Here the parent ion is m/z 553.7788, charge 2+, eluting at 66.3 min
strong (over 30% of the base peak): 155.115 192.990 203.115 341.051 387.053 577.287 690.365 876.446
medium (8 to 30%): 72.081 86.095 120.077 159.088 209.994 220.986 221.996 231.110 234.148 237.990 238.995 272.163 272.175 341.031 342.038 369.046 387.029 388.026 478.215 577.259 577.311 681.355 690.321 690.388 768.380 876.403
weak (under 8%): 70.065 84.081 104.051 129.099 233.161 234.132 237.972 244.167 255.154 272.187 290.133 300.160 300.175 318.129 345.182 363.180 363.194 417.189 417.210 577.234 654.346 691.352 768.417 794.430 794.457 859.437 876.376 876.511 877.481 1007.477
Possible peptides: {"VMWIVDESK": "99%"}
Modified residues: none | Molecular formula: C50H79N11O15S | Calculated monoisotopic mass: 1105.5478 Da | Share of listed intensity explained: 34% | Cleavages seen: 7 of 8 | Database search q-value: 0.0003 | Protein: Ribose-5-phosphate isomerase A (rpiA, A5VI94) | Residues: 117-125 | Protein's organism: Limosilactobacillus reuteri | Residues whose order the peaks leave open: S8-K9
Marked peaks: 72.081 [imm. V], 84.081 [imm. K-NH3], 86.095 [imm. L/I], 104.051 [imm. M], 129.099 [y1-H2O], 203.115 [a2], 231.110 [b2], 234.148 [y2], 345.182 [y3-H2O], 363.194 [y3], 417.189 [b3], 478.215 [y4], 577.287 [y5], 690.365 [y6], 859.437 [y7-NH3], 876.446 [y7], 1007.477 [y8]

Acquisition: Experimental condition: organism: Lactobacillus reuteri; strain: ATCC 23272; material: cell pellet; time: 60 h growth; medium: MRS broth, anaerobic. Digested with trypsin. Instrument used: TripleTOF 5600.